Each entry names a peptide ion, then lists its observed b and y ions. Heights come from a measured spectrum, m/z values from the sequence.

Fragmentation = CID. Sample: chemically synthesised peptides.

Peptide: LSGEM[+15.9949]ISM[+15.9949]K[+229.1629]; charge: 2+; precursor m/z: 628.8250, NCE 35
201.123;1% "b2"
376.276;32% "y1"
387.187;6% "b4"
435.735;13% "y5++"
500.256;5% "y6++"
523.311;25% "y2"
528.767;34% "y7++"
534.223;14% "b5"
572.283;23% "y8++"
610.343;100% "y3"
647.307;17% "b6"
723.427;22% "y4"
734.339;4% "b7"
870.463;14% "y5"
881.374;5% "b8"
1056.527;3% "y7"

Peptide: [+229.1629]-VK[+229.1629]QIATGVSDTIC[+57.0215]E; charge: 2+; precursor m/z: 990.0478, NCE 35
308.091;6% "y2"
329.239;1% "b1"
421.175;1% "y3"
578.876;17% "b7++"
628.411;25% "b8++"
671.927;14% "b9++"
686.497;8% "b2"
724.282;6% "y6"
729.440;100% "b10++"
779.964;91% "b11++"
814.555;19% "b3"
823.350;13% "y7"
825.932;4% "y13++"
836.506;48% "b12++"
880.372;4% "y8"
916.521;44% "b13++"
927.639;27% "b4"
998.676;9% "b5"
1052.456;3% "y10"
1099.724;12% "b6"
1156.745;6% "b7"
1255.814;20% "b8"
1293.599;2% "y12"
1342.846;4% "b9"
1457.873;5% "b10"
1558.921;3% "b11"
1650.857;1% "y13"
1672.005;8% "b12"

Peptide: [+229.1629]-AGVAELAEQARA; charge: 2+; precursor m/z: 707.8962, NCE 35
246.156;3% "y2"
301.207;39% "b1"
317.193;6% "y3"
358.229;39% "b2"
444.233;6% "y8++"
445.252;45% "y4"
457.297;45% "b3"
479.751;3% "y9++"
528.334;32% "b4"
529.285;13% "y10++"
557.796;13% "y11++"
574.294;13% "y5"
645.331;32% "y6"
657.377;100% "b5"
663.372;97% "b11++"
758.416;71% "y7"
770.461;55% "b6"
841.498;55% "b7"
887.458;48% "y8"
958.495;77% "y9"
970.541;71% "b8"
1057.564;13% "y10"
1098.599;16% "b9"
1114.585;58% "y11"
1169.636;13% "b10"

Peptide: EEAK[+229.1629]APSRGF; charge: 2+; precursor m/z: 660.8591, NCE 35
259.092;2% "b2"
317.669;2% "y6++"
330.130;1% "b3"
379.209;3% "y3"
428.242;2% "b6++"
466.241;2% "y4"
496.298;13% "y7++"
531.817;100% "y8++"
549.809;46% "b8++"
563.294;23% "y5"
578.320;36% "b9++"
596.338;64% "y9++"
634.331;22% "y6"
687.387;19% "b4"
758.425;29% "b5"
855.477;3% "b6"
942.509;3% "b7"
991.589;2% "y7"
1062.626;3% "y8"

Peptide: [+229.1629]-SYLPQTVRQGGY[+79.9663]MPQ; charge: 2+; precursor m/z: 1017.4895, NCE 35
317.202;7% "b1"
375.170;1% "y3"
480.266;28% "b2"
587.843;2% "b8++"
593.350;60% "b3"
651.872;3% "b9++"
672.792;2% "y11++"
680.383;5% "b10++"
690.402;2% "b4"
708.893;8% "b11++"
732.242;2% "y6"
777.860;1% "y13++"
818.461;11% "b5"
830.408;50% "b12++"
860.301;2% "y7"
895.929;100% "b13++"
919.509;15% "b6"
944.455;14% "b14++"
1018.577;2% "b7"
1115.470;5% "y9"
1174.678;10% "b8"
1216.518;10% "y10"
1302.737;5% "b9"
1344.577;7% "y11"
1359.758;2% "b10"
1416.780;1% "b11"
1441.629;55% "y12"
1554.714;6% "y13"
1659.809;3% "b12"
1717.777;3% "y14"
1790.850;8% "b13"

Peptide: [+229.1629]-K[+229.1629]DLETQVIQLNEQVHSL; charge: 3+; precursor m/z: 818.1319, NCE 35
351.731;11% "b2++"
356.193;13% "y3"
356.685;4% "y6++"
408.273;2% "b3++"
455.261;2% "y4"
472.794;13% "b4++"
523.318;7% "b5++"
583.320;3% "y5"
587.428;61% "b1"
590.820;1% "y10++"
636.882;91% "b7++"
693.424;68% "b8++"
702.455;13% "b2"
704.383;4% "y12++"
712.362;6% "y6"
754.907;1% "y13++"
757.453;88% "b9++"
826.405;7% "y7"
871.017;24% "b11++"
935.538;40% "b12++"
939.489;11% "y8"
944.582;12% "b4"
999.567;70% "b13++"
1045.629;2% "b5"
1049.101;100% "b14++"
1067.548;11% "y9"
1117.631;2% "b15++"
1173.688;5% "b6"
1180.632;15% "y10"
1272.756;5% "b7"
1279.700;3% "y11"
1385.840;7% "b8"
1508.807;1% "y13"
1513.899;2% "b9"
1750.933;3% "y15"

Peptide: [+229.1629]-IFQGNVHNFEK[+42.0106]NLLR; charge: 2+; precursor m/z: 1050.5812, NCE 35
343.254;32% "b1"
490.323;18% "b2"
515.330;13% "y4"
570.312;7% "b8++"
606.828;15% "y9++"
618.381;49% "b3"
675.403;19% "b4"
685.436;41% "y5"
708.367;13% "b10++"
789.446;48% "b5"
793.420;17% "b11++"
805.924;3% "y13++"
814.478;32% "y6"
850.441;52% "b12++"
879.458;40% "y14++"
888.514;79% "b6"
906.983;19% "b13++"
961.547;31% "y7"
963.525;22% "b14++"
1025.573;28% "b7"
1075.589;62% "y8"
1139.616;29% "b8"
1212.648;100% "y9"
1286.684;19% "b9"
1311.717;16% "y10"
1415.727;27% "b10"
1425.760;25% "y11"
1482.781;76% "y12"
1585.832;8% "b11"
1610.840;41% "y13"
1699.875;9% "b12"
1757.908;56% "y14"
1812.959;2% "b13"
1926.043;6% "b14"

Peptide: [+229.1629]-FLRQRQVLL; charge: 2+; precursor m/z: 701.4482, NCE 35
377.239;4% "b1"
465.795;15% "b5++"
472.313;4% "y4"
490.323;4% "b2"
513.333;7% "y8++"
529.825;22% "b6++"
579.359;30% "b7++"
628.414;15% "y5"
635.901;100% "b8++"
646.424;46% "b3"
756.473;13% "y6"
774.482;2% "b4"
930.583;4% "b5"
1025.658;4% "y8"

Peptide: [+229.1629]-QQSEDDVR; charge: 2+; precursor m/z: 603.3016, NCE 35
175.119;2% "y1"
274.187;57% "y2"
358.229;2% "b1"
389.214;5% "y3"
486.287;3% "b2"
504.241;2% "y4"
573.319;3% "b3"
702.362;4% "b4"
720.316;2% "y6"
817.389;13% "b5"
848.374;1% "y7"
932.416;100% "b6"
1031.484;3% "b7"

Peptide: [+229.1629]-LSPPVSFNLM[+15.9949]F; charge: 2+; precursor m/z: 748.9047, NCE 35
313.122;37% "y2"
343.254;16% "b1"
426.206;13% "y3"
430.286;60% "b2"
527.339;15% "b3"
540.249;25% "y4"
687.317;16% "y5"
723.460;100% "b5"
774.349;67% "y6"
810.492;24% "b6"
957.561;52% "b7"
970.470;4% "y8"
1067.523;58% "y9"
1071.604;30% "b8"
1154.555;12% "y10"
1184.688;75% "b9"

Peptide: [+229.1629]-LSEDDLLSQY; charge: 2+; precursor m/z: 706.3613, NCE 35
310.140;10% "y2"
343.254;3% "b1"
397.172;26% "y3"
430.286;1% "b2"
510.256;9% "y4"
559.329;8% "b3"
623.340;7% "y5"
674.356;14% "b4"
738.367;1% "y6"
789.383;8% "b5"
902.467;49% "b6"
1015.551;100% "b7"
1069.468;2% "y9"
1102.583;29% "b8"
1230.641;3% "b9"

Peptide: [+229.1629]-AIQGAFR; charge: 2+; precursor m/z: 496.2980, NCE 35
175.119;28% "y1"
301.207;27% "b1"
322.187;5% "y2"
393.224;6% "y3"
414.291;25% "b2"
450.246;16% "y4"
542.350;25% "b3"
578.305;19% "y5"
599.371;34% "b4"
670.409;100% "b5"
691.389;37% "y6"
817.477;53% "b6"